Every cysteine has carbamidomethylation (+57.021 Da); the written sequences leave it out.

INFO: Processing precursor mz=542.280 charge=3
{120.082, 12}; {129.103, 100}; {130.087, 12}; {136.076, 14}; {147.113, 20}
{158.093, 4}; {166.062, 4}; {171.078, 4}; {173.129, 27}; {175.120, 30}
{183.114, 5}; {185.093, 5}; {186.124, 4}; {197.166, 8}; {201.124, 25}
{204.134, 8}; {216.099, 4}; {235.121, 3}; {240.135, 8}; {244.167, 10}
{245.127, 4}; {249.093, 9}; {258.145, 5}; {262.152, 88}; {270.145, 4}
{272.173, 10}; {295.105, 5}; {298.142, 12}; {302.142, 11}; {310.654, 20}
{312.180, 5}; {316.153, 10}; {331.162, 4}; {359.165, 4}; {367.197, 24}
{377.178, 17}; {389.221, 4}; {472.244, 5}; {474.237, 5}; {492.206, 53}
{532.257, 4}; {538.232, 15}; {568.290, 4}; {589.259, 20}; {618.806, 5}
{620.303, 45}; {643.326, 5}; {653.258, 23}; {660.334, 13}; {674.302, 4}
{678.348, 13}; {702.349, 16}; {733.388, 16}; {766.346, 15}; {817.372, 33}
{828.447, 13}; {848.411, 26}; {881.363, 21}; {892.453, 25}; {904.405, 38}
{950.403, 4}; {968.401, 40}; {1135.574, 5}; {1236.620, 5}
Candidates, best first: {"KIM[Oxidation]TSTVDIKDDSR": 0.99}
Modifications: oxidation on M3 | Theoretical neutral mass: 1623.8138 Da | Protein's organism: Arabidopsis thaliana | Observed mass: 1623.818 Da | Residues the ladder does not order: K1-M3, S5-T6
Annotated peaks:
175.120: y1 +R
262.152: y2 +S
377.178: y3 +D
492.206: y4 +D
620.303: y5 +K
310.654: y5 2+
733.388: y6 +I
367.197: y6 2+
848.411: y7 +D
474.237: y8 2+ +V
1135.574: y10 +ST
568.290: y10 2+
1236.620: y11 +T
618.806: y11 2+
389.221: b3 +KIM[Oxidation]
678.348: b6 +TST
892.453: b8 +VD
158.093: y1-NH3
245.127: y2-NH3
359.165: y3-H2O
302.142: y5-NH3 2+
660.334: b6-H2O
331.162: b6-NH3 2+
828.447: b8-CH4SO
173.129: int. TV-CO
183.114: int. TV-H2O
201.124: int. TV
249.093: int. M[Oxidation]T
298.142: int. TVD-H2O
316.153: int. TVD
472.244: int. DIKD

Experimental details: The material is from Arabidopsis thaliana. Experimental condition: strain: Col-0; genotype: wild type; material: seedlings (cotyledons); treatment: none (no lincomycin); time: 6 days after sowing; extract: soluble protein fraction. The digesting enzyme was trypsin. The mass spectrometer used for acquisition was Q Exactive.